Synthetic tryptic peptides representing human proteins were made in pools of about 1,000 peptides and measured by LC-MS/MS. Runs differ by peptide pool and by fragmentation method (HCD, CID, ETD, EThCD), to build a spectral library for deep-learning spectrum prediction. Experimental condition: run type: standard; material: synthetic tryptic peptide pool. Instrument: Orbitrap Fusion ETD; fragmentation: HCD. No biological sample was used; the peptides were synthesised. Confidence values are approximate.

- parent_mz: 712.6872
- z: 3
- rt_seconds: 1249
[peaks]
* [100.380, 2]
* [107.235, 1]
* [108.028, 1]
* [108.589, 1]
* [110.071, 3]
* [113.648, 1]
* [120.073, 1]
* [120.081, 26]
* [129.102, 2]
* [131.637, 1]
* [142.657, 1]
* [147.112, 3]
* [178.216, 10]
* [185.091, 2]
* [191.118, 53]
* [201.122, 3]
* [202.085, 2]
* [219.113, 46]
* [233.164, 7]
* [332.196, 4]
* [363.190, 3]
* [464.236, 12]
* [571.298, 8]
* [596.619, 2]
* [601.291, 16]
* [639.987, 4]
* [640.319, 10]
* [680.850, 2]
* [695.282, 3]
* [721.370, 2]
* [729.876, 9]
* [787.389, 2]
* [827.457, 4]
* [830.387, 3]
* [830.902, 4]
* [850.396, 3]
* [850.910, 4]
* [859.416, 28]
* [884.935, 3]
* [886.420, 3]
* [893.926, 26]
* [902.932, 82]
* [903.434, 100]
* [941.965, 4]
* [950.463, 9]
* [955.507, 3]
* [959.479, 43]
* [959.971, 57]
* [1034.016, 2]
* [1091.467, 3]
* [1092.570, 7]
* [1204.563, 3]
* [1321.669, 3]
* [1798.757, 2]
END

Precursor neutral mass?
Take the m/z, subtract 1.00728, multiply what remains by 3, and you get 2135.040 Da.

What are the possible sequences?
1. AFISGSDHTQHQLIHTSEK [almost certain, 99%]

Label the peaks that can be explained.
H immonium 110.071, F immonium 120.081, y1-H2O 129.102, y1 147.112, a2 191.118, internal-IS 201.122, b2 219.113, b3 332.196, y3 363.190, y4 464.236, y5 601.291, y17+++ 639.987, y12-NH3++ 721.370, y12++ 729.876, y13++ 787.389, y7 827.457, y14++ 830.902, y15-H2O++ 850.396, y15-NH3++ 850.910, y15++ 859.416, y16-H2O++ 893.926, y16++ 902.932, y16++ isotope 903.434, y17-H2O++ 950.463, y8 955.507, y17++ 959.479, y17++ isotope 959.971, y9 1092.570, y11 1321.669